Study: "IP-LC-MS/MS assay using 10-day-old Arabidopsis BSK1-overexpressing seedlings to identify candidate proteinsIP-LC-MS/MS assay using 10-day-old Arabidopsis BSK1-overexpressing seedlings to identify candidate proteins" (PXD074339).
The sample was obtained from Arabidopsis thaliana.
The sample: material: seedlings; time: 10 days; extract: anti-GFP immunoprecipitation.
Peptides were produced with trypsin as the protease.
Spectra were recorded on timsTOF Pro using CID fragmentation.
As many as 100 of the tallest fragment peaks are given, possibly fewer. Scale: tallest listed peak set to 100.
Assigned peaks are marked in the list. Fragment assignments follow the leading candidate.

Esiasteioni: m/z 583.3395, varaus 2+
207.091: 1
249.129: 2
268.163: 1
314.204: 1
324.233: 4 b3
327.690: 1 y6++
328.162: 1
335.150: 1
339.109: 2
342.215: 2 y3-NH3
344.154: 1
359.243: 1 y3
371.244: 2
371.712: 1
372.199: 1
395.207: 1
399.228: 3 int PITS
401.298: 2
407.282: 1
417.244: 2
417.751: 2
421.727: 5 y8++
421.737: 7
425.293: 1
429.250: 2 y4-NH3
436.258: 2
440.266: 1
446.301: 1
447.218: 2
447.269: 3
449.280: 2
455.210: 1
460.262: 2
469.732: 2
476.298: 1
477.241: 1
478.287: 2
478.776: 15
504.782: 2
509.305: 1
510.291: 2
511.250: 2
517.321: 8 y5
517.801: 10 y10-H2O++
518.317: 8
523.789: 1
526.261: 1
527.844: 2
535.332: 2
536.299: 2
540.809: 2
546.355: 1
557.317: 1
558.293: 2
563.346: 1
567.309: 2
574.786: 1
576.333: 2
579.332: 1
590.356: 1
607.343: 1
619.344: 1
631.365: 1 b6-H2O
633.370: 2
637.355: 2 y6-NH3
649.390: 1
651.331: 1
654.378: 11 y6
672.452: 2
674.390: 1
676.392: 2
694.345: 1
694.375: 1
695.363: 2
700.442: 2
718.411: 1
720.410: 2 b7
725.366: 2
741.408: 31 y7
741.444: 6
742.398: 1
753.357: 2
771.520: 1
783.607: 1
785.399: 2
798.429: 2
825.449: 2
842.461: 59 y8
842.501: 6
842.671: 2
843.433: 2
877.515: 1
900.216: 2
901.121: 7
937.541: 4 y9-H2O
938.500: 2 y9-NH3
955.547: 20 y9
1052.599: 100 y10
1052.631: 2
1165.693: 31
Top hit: IPITSHASLAR (confidence 0.99)
PTMs: none
Monoisotopic mass: 1164.6615 Da
Intensity explained: 58%
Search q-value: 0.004
Peptide ends: one end was not made by the enzyme
Residues the ladder does not order: L9-R11